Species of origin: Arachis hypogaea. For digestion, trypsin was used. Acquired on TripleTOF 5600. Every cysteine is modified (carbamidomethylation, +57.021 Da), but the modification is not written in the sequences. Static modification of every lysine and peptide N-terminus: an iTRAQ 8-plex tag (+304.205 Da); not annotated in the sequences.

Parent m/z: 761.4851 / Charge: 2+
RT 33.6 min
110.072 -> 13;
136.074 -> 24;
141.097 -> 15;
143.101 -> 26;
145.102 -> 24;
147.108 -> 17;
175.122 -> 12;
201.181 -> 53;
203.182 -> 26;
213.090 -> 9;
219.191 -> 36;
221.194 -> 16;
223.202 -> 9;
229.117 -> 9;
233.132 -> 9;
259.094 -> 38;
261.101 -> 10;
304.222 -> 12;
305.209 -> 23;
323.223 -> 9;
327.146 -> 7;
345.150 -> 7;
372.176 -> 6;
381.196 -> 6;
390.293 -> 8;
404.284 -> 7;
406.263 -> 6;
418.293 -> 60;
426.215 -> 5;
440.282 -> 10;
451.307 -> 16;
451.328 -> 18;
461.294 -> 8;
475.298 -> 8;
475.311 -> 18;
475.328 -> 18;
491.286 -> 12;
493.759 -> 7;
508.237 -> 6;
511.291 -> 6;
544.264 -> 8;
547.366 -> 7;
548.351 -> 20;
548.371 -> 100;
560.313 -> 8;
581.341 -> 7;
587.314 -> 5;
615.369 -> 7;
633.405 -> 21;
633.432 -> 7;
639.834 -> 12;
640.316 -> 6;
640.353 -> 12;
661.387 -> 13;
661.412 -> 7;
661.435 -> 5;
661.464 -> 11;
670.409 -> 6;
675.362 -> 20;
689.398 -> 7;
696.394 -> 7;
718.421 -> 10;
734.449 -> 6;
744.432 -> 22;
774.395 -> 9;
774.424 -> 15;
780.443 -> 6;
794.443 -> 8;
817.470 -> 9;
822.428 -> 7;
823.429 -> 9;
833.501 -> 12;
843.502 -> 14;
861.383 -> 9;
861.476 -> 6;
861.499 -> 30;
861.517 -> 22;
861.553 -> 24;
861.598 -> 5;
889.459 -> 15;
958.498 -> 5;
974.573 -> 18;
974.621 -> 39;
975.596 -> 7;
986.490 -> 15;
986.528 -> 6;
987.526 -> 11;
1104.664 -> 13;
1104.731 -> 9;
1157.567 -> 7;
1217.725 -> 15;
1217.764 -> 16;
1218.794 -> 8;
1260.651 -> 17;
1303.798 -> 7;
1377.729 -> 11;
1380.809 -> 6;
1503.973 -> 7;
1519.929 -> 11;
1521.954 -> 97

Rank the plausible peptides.
LGWTVIPK
ID confidence: 90%

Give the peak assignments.
451.31 (y1 +K); 548.37 (y2 +P); 661.46 (y3 +I); 861.55 (y5 +TV); 1104.66 (y7 +GW); 418.29 (b1 +L); 475.31 (b2 +G); 661.39 (b3 +W); 861.52 (b5 +TV); 974.57 (b6 +I); 744.43 (b4-H2O); 843.50 (b5-H2O); 390.29 (a1); 633.41 (a3); 1521.95 (precursor); 305.21 (intact tag)